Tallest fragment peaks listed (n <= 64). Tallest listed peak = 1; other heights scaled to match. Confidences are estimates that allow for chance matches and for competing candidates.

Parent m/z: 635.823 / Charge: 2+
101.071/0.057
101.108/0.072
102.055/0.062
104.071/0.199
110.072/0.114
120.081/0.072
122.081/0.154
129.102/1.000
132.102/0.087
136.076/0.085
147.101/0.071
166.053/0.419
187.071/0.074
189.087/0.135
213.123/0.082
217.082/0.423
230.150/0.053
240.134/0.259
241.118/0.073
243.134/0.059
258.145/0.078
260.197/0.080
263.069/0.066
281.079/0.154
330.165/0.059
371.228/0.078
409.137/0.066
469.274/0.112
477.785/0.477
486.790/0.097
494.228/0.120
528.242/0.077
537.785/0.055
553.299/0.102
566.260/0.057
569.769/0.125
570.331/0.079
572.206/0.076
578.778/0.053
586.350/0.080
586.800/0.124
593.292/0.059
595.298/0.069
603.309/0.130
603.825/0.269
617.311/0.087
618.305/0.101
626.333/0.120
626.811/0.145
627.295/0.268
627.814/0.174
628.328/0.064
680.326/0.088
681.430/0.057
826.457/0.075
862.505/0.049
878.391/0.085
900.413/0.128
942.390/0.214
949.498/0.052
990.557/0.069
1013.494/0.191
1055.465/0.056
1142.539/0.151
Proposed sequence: KEISKLYQDM(ox) [99%]
Bond coverage: 8 of 9
Protein: Coiled-coil domain-containing protein 152 (CCDC152, Q4G0S7)
Location: 131-140
Species: Homo sapiens
Order taken from the database: S4-K5
Labelled peaks:
101.071	immonium Q
101.108	a1
102.055	immonium E
136.076	immonium Y
166.053	y1
217.082	y2-CH4SO
230.150	a2
240.134	b2-H2O
241.118	b2-NH3
258.145	b2
263.069	y2-H2O
281.079	y2
330.165	internal-EIS
371.228	b3
409.137	y3
553.299	b9++
572.206	y4
586.350	b5
603.825	precursor-CH4SO++
626.811	precursor-H2O++
681.430	b6-H2O
862.505	b7
900.413	y7
949.498	y8-CH4SO
990.557	b8
1013.494	y8
1142.539	y9

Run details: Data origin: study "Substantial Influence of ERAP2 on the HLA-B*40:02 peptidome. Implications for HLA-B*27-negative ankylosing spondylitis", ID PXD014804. The material is from Homo sapiens. Recorded for this sample: strain: HMy2.C1R transfected with HLA-B*40:02; material: B lymphoblastoid cells; extract: HLA class I-bound peptides (W6/32 immunoaffinity, acid elution). The peptides went into the measurement without being digested by a protease. Fragmentation was carried out by HCD, with Q Exactive as the instrument.